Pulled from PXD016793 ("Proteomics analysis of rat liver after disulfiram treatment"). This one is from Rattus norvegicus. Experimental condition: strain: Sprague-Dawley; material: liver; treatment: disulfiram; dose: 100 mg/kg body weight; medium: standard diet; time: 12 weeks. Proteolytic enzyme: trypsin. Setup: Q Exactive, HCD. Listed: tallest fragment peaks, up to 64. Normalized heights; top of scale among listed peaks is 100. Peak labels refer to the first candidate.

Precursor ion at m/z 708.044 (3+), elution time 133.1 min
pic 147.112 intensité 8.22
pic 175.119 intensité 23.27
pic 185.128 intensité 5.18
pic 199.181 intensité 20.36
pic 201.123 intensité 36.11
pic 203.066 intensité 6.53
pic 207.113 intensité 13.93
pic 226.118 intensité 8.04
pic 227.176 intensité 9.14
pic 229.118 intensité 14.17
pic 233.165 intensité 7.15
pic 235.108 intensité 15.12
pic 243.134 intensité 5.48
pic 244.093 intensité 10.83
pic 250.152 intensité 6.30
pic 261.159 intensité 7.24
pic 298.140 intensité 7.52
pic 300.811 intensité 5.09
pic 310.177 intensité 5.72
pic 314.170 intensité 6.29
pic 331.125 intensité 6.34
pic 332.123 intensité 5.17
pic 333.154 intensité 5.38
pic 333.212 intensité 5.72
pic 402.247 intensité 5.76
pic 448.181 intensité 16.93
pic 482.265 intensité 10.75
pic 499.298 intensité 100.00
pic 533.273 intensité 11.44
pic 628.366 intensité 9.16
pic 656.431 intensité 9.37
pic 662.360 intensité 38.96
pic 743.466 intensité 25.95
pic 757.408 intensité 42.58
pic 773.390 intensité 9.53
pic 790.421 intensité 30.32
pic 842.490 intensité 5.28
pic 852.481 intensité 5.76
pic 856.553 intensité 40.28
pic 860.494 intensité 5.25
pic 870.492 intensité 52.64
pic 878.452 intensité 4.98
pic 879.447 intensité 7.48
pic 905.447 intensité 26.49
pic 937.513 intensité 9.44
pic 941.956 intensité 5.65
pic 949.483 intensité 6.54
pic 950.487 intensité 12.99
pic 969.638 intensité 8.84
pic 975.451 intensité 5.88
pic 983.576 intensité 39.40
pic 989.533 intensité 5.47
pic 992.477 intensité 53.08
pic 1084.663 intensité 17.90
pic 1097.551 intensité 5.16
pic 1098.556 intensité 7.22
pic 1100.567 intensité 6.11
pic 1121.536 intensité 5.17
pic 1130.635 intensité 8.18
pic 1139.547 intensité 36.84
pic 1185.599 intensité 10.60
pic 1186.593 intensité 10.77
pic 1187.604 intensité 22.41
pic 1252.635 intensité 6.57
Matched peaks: 175.119 is y1 +R | 402.247 is y3 +QV | 499.298 is y4 +P | 250.152 is y4 2+ | 662.360 is y5 +Y | 790.421 is y6 +Q | 905.447 is y7 +D | 992.477 is y8 +S | 1139.547 is y9 +F | 1252.635 is y10 +L | 628.366 is b6 | 757.408 is b7 +E | 870.492 is b8 +I | 983.576 is b9 +L | 1130.635 is b10 +F | 773.390 is y6-NH3 | 975.451 is y8-NH3 | 1121.536 is y9-H2O | 298.140 is b3-NH3 | 852.481 is b8-H2O | 199.181 is internal-IL-CO | 201.123 is internal-LS | 203.066 is internal-SD | 207.113 is internal-FS-CO | 226.118 is internal-PQ | 227.176 is internal-IL | 233.165 is internal-LF-CO | 235.108 is internal-FS | 243.134 is internal-LE | 244.093 is internal-DQ | 261.159 is internal-LF | 331.125 is internal-SDQ
Likeliest peptide: KEGLSLEILFSDQYPQVR
ID confidence: very high, 99%
Mods: none; Calculated monoisotopic mass: 2121.1106 Da; Cleavages seen: 11 of 17; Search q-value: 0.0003; Source protein: Lysoplasmalogenase TMEM86B (Tmem86b, A0ABK0LUH4); Position in protein: 5-22; Organism: Rattus norvegicus; Precursor neutral mass: 2121.110 Da